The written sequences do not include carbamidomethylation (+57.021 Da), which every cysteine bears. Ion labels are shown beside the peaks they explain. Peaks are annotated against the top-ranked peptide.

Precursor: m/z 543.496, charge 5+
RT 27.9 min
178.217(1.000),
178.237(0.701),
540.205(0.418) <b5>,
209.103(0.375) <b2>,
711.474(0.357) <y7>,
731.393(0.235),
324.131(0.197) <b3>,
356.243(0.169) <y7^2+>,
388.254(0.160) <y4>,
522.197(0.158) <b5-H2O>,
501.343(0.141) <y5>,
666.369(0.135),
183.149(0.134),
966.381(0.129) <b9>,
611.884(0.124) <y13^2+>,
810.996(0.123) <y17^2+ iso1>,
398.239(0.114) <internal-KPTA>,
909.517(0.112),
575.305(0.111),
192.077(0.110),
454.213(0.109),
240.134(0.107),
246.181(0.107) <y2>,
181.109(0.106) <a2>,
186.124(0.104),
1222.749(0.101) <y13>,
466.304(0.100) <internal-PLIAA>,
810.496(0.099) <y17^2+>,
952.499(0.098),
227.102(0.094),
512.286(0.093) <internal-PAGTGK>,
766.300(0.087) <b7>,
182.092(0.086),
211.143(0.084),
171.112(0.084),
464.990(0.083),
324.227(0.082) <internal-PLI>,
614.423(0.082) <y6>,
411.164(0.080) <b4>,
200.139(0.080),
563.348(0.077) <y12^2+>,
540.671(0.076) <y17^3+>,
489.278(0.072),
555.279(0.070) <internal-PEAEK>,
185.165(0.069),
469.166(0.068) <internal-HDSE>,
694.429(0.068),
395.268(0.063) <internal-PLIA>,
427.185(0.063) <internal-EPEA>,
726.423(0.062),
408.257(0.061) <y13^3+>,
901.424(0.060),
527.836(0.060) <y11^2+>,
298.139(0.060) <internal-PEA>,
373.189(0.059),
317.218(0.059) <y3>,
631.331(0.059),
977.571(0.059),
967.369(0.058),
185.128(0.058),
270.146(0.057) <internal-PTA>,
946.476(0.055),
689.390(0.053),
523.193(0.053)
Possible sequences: {"AHDSEPEAEKPTAKPAGTGKPLIAAVK": "99%"}
Mods: none
Formula: C119H197N33O39
Theoretical neutral mass: 2712.4446 Da
Explained intensity: 49%
Bond coverage: 16 of 26
Precursor neutral mass: 2712.444 Da
Order not fixed by the main ion series: A1-H2, P6-E7, A8-E9, P11-K14, G17-K20, V26-K27

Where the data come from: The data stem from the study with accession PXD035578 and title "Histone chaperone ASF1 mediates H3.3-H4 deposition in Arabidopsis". Sampled organism(s): Arabidopsis thaliana. Sample conditions: strain: Col-0; method: IP-MS, 140 min gradient, Orbitrap. Digestion of the proteins employed trypsin. Note that fragmentation was by HCD.